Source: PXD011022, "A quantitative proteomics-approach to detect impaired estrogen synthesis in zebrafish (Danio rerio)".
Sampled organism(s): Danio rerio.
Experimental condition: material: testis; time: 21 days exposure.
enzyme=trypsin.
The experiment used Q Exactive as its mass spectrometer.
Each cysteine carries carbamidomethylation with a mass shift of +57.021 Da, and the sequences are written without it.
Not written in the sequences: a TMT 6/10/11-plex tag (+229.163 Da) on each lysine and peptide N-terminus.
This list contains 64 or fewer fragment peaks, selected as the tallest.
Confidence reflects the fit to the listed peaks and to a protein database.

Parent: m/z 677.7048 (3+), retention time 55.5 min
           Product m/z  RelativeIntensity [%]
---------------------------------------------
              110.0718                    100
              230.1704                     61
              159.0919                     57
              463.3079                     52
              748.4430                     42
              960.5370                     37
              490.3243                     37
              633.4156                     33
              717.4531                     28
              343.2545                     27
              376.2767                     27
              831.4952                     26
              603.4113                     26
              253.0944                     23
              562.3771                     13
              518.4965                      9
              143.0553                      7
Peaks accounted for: 376.28 -> y1; 463.31 -> y2; 562.38 -> y3; 633.42 -> y4; 748.44 -> y5; 343.25 -> b1; 490.32 -> b2; 603.41 -> b3; 717.45 -> b4; 831.50 -> b5; 960.54 -> b6; 253.09 -> int(HD); 110.07 -> Imm-H; 159.09 -> Imm-W; 230.17 -> whole tag
Possible identities:
1. IFINNEWHDAVSK (near certain, 99%)
PTMs: only the fixed ones
Theoretical neutral mass: 2030.0991 Da
Mass error: -3.2 ppm
Explained intensity: 97%
Bond coverage: 11 of 12
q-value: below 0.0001